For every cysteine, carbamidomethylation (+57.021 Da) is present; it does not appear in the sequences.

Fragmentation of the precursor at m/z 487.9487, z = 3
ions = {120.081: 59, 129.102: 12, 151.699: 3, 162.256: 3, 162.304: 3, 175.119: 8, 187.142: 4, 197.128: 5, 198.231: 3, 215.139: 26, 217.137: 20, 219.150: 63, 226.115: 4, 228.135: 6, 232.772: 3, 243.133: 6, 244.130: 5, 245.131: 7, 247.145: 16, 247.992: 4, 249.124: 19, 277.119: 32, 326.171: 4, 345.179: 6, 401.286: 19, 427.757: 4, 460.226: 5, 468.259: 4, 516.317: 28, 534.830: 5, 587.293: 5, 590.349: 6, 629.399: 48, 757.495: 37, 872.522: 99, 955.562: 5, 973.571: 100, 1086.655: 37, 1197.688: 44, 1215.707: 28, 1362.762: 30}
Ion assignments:
| m/z | ion |
|---|---|
| 175.119 | y1 |
| 401.286 | y3 |
| 516.317 | y4 |
| 629.399 | y5 |
| 757.495 | y6 |
| 872.522 | y7 |
| 973.571 | y8 |
| 1086.655 | y9 |
| 1215.707 | y10 |
| 1362.762 | y11 |
| 247.145 | b2 |
| 427.757 | y7-18^2 |
| 955.562 | y8-18 |
| 534.830 | y9-18^2 |
| 1197.688 | y10-18 |
| 219.150 | a2 |
| 197.128 | internal LT-18 |
| 215.139 | internal LT |
| 243.133 | internal EL |
| 244.130 | internal N(deam)K |
| 249.124 | internal FE-28 |
| 277.119 | internal FE |
| 345.179 | internal TN(deam)K |
| 120.081 | F immonium |
Hits:
* VFELTN(deam)KLDLIR - high, 99%
PTMs: deamidation on N6
Chemical formula: C67H112N16O20
Calculated mass: 1460.8239 Da
Intensity explained: 88%
Backbone bonds with an ion: 10 of 11
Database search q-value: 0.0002
Neutral mass: 1460.824 Da
Residues the ladder does not order: none

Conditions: Species listed for the study: Spodoptera frugiperda and Trichoplusia ni. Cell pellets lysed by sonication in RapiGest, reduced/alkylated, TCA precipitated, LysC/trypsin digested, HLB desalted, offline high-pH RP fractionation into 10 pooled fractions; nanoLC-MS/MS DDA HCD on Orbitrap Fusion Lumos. Conditions of this sample: strain: High Five; material: cells; extract: tryptic peptides, high pH reversed-phase prefractionated; method: MaxQuant Andromeda peak list, HCD FTMS. The protease used was trypsin. Fragment peaks have been charge-reduced to 1+ wherever their charge could be determined.